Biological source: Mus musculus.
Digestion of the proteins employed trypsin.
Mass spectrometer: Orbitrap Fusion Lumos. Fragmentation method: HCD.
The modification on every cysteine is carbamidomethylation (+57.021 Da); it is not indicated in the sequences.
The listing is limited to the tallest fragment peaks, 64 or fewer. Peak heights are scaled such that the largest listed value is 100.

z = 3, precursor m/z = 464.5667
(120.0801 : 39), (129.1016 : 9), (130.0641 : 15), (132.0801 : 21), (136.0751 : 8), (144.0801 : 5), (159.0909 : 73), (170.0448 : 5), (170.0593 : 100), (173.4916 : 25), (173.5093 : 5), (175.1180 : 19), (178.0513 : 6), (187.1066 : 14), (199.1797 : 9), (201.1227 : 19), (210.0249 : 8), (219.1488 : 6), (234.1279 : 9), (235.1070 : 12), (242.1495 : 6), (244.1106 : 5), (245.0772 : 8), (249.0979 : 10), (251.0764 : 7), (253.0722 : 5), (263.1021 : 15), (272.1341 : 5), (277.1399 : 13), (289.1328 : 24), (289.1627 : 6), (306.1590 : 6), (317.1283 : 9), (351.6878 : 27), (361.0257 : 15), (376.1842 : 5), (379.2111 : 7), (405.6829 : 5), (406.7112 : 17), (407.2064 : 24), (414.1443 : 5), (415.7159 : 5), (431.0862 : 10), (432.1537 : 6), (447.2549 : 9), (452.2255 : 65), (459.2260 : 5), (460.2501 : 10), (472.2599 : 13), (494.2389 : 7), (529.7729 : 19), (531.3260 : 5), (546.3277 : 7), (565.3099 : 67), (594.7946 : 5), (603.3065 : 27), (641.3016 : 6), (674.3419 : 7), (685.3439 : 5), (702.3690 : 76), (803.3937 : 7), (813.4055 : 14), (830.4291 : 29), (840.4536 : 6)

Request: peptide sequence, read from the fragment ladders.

The precursor at m/z 464.5667 with charge 3+ has a neutral mass of 1390.678 Da.

For the y series, read from the C-terminus and start from water plus a proton (19.018):
y1 175.1180: +156.1002 = R
y2 289.1627: +114.0447 = N
y3 452.2255: +163.0628 = Y
y4 565.3099: +113.0844 = L/I
y5 702.3690: +137.0591 = H
y6 830.4291: +128.0601 = Q
Step from the final y ion to the whole peptide (MH+): 561.26 = a gap that this step does not resolve

Sequence with mass gaps: [gap 561.26]QHLYNR. Read L as L or I.

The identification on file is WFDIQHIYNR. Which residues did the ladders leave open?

The gap of 561.26 is WFDI, calculated 561.259.
The whole peptide comes to 1390.678 Da, against 1390.678 measured.

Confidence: very strong, 99%
Marked peaks:
* 120.0801 = imm(F)
* 136.0751 = imm(Y)
* 159.0909 = imm(W)
* 175.1180 = y1
* 235.1070 = FD-CO internal
* 242.1495 = IQ internal
* 263.1021 = FD internal
* 272.1341 = y2-NH3
* 289.1627 = y2
* 306.1590 = a2
* 351.6878 = y5++
* 376.1842 = FDI internal
* 379.2111 = IQH internal
* 405.6829 = b6-NH3++
* 407.2064 = y6-NH3++
* 415.7159 = y6++
* 452.2255 = y3
* 472.2599 = y7++
* 494.2389 = DIQH internal
* 529.7729 = y8++
* 565.3099 = y4
* 594.7946 = y9-NH3++
* 603.3065 = y9++
* 685.3439 = y5-NH3
* 702.3690 = y5
* 813.4055 = y6-NH3
* 830.4291 = y6